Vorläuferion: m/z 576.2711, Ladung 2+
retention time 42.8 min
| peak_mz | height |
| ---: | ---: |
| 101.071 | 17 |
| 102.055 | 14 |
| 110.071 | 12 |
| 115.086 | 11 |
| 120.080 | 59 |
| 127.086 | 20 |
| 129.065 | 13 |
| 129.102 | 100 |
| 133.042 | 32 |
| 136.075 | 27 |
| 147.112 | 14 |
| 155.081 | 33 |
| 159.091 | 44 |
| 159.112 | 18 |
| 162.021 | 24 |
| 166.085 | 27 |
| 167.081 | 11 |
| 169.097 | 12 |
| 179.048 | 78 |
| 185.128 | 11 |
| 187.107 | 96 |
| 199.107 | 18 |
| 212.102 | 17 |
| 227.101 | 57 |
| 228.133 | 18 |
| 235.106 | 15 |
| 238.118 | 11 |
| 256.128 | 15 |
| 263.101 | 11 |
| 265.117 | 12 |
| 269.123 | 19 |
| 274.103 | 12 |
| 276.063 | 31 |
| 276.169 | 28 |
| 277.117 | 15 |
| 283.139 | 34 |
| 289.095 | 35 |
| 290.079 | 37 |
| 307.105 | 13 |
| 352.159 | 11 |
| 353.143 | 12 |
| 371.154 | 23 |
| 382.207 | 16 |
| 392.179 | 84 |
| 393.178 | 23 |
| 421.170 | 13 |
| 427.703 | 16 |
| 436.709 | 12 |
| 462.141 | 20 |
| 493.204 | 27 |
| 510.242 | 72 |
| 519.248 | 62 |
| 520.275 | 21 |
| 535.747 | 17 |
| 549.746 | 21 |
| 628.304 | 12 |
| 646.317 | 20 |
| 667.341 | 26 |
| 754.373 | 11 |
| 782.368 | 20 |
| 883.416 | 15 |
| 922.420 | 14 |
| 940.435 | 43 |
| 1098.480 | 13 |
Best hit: GGPGTDFKPEF (secure, 99%)
Chemical formula: C53H74N12O17 | Theoretical neutral mass: 1150.5295 Da | Bonds covered: 8 of 10 | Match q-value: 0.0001 | Source protein: 40S ribosomal protein S10-like (LOC116306921, A0A6P8J0E9) | Observed mass: 1150.528 Da | Termini: one end was not made by the enzyme | Residues whose order the peaks leave open: P9-E10
Fragment matches: [(102.055, "E immonium"), (120.080, "F immonium"), (166.085, "y1"), (212.102, "b3"), (238.118, "internal PGT-H2O"), (256.128, "internal PGT"), (269.123, "b4"), (274.103, "internal GTD"), (277.117, "y2-H2O"), (352.159, "b5-H2O"), (371.154, "internal PGTD"), (392.179, "y3"), (421.170, "internal GTDF"), (510.242, "y9-H2O++"), (519.248, "y9++"), (520.275, "y4"), (646.317, "internal PGTDFK"), (667.341, "y5"), (782.368, "y6"), (883.416, "y7"), (922.420, "y8-H2O"), (940.435, "y8")]

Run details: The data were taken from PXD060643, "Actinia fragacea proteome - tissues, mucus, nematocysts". This sample is of Actinia fragacea origin. Recorded for this sample: extract: SDT buffer protein extract, trypsin digest. Digested with trypsin. Acquisition details: instrument Q Exactive HF, fragmentation HCD.